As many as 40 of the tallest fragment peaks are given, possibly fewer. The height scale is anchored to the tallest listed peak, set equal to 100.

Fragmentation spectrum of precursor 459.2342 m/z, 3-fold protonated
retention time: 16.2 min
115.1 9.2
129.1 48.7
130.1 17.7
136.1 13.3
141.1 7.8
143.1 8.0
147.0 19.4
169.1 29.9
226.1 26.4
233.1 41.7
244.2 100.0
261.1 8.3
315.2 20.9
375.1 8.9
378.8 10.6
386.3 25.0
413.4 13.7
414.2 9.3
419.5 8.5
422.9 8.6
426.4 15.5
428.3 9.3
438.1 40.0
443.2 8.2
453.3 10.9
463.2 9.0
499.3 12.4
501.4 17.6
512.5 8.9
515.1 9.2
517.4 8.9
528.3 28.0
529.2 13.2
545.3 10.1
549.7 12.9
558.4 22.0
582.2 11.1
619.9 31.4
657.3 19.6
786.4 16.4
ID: M(ox)LNSKEEAAAAPK, probability 99%
Mods: oxidation on M1
Precursor error: -0.4 ppm
Explained intensity: 54%
Backbone bonds with an ion: 9 of 12
Stretches of unproven order: M1-L2, S4-K5
Matched peaks:
mz,ion
147.0,y1
244.2,y2
315.2,y3
386.3,y4
528.3,y6
657.3,y7
786.4,y8
501.4,y10 2+
261.1,b2
375.1,b3
129.1,y1-H2O
226.1,y2-H2O
233.1,a2
453.3,parent-H2O 3+
529.2,y6 13C

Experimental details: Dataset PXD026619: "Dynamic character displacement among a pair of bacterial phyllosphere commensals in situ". The study's record names Rhizobium sp. Leaf68 and Sphingomonas sp. Leaf257. Cleaved with trypsin. The spectra come from Orbitrap Fusion, and fragmentation was by HCD. Low-resolution MS/MS; allow 0.5 m/z on fragment masses.